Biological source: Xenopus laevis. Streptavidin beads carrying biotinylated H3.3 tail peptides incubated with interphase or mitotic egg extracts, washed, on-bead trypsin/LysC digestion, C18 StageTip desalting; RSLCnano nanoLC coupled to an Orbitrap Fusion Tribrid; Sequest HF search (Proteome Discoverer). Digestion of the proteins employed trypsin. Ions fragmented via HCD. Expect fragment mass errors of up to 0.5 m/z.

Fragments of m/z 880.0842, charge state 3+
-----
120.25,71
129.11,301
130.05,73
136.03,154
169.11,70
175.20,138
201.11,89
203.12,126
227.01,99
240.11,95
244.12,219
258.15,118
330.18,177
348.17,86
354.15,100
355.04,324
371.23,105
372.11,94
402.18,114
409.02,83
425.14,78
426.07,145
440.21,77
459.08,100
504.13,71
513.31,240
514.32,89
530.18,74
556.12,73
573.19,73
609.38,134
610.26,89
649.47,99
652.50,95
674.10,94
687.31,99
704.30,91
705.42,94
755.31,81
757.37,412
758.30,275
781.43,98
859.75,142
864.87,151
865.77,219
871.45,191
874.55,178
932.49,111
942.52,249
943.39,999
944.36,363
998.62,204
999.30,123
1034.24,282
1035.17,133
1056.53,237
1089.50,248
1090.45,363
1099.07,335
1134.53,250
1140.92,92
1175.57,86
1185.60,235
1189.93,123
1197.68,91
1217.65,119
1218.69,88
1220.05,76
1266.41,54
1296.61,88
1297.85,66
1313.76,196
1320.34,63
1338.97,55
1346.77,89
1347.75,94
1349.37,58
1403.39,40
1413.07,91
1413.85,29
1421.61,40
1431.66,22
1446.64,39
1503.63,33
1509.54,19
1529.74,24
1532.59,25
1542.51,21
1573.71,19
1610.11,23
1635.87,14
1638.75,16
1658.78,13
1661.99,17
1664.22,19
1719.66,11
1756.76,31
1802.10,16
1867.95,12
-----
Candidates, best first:
1. QN[+0.9840]QAEAEEEYVEKFANPFPAAVR, moderate
2. Q[+0.9840]NQAEAEEEYVEKFANPFPAAVR, very weak
The peaks do not settle the modification site.
Precursor neutral mass: 2637.231 Da
Peaks accounted for under the best match:
- 175.20: y1
- 513.31: y5
- 757.37: y7
- 871.45: y8
- 942.52: y9
- 1089.50: y10
- 1217.65: y11
- 609.38: y11 2+
- 1346.77: y12
- 674.10: y12 2+
- 998.62: y17 2+
- 1034.24: y18 2+
- 1134.53: y20 2+
- 244.12: b2
- 1421.61: b12
- 227.01: b2-NH3
- 354.15: b3-H2O
- 355.04: b3-NH3
- 425.14: b4-H2O
- 426.07: b4-NH3
- 755.31: b7-NH3
- 1532.59: b13-NH3
- 932.49: b16-H2O 2+
- 120.25: Imm-F
- 136.03: Imm-Y
- 514.32: y5 M+1
- 1218.69: y11 M+1
- 1347.75: y12 M+1